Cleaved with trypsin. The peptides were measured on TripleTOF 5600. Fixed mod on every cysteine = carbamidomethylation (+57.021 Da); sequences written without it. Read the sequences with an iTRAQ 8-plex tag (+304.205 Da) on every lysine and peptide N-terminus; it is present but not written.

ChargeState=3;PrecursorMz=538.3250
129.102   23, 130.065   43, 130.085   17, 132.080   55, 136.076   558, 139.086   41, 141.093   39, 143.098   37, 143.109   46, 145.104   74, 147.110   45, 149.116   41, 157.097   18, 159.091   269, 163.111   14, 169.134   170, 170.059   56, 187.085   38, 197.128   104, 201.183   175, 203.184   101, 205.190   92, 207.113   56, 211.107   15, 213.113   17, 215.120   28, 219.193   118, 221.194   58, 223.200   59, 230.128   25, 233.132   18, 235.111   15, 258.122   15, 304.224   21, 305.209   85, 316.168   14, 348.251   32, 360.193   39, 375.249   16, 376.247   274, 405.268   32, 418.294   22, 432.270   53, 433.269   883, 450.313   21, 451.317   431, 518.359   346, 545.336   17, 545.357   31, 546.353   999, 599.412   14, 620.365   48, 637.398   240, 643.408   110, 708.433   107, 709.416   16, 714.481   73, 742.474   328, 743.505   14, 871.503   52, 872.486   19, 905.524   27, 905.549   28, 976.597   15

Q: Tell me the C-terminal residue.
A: Lysine, i.e. K.

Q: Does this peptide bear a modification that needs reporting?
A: Nope.

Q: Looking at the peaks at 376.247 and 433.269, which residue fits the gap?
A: Spacing 57.022 -> glycine (G), residue mass 57.021.

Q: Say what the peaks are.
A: immonium Y = 136.076 | immonium W = 159.091 | internal-PV-CO = 169.134 | internal-PV = 197.128 | internal-AW-CO = 230.128 | internal-AW = 258.122 | intact tag = 305.209 | a1 = 348.251 | internal-PVY = 360.193 | b1 = 376.247 | b2 = 433.269 | y1 = 451.317 | a3 = 518.359 | b3 = 546.353 | y2-NH3 = 620.365 | y2 = 637.398 | b4 = 643.408 | y3 = 708.433 | a5 = 714.481 | b5 = 742.474 | y4 = 871.503 | b6 = 905.549

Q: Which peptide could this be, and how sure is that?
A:
* AGIPVYAWK | confident, 99%

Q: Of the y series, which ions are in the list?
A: y1, y2, y3 and y4.